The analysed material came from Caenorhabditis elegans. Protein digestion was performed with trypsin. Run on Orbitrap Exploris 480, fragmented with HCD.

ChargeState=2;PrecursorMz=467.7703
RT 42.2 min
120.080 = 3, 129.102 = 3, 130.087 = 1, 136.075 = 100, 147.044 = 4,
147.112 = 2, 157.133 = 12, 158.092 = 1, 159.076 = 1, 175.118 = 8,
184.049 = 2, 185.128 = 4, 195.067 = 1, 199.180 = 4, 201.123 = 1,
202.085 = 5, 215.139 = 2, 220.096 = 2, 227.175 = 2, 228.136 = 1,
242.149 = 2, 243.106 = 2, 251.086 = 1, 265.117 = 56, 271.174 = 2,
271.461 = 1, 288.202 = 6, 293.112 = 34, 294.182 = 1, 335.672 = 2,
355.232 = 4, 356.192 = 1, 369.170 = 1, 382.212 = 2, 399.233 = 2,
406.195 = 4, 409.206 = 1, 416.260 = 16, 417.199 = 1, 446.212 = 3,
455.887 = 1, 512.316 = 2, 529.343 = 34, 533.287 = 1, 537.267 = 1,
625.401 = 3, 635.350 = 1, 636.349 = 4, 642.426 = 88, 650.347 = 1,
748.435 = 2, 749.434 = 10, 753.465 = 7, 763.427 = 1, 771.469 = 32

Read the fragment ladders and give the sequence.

For precursor m/z 467.7703 and charge 2+: neutral mass 933.526 Da.

Reading from the C-terminal end, the y series starts at water plus a proton (19.018):
y1 175.118: +156.100 = R
y2 288.202: +113.084 = L/I
y3 416.260: +128.058 = Q
y4 529.343: +113.083 = L/I
y5 642.426: +113.083 = L/I
y6 771.469: +129.043 = E
What is left from the last y ion to MH+: 163.06 = Y

b ladder (N-terminus first), start = proton (1.007):
b2 293.112: +292.105 = a gap consistent with E + Y
b3 406.195: +113.083 = L/I

It matches YELLQLR, which is 933.528 Da by calculation. The ladders do not distinguish L from I.

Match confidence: 0.99
Identified fragments: Imm-Y at 136.08; y1-NH3 at 158.09; y1 at 175.12; internal-LL-CO at 199.18; internal-LL at 227.18; internal-LQ at 242.15; a2 at 265.12; y2-NH3 at 271.17; y2 at 288.20; b2 at 293.11; internal-LLQ at 355.23; y3-NH3 at 399.23; b3 at 406.20; y3 at 416.26; y4-NH3 at 512.32; y4 at 529.34; y5-NH3 at 625.40; y5 at 642.43; y6-H2O at 753.47; y6 at 771.47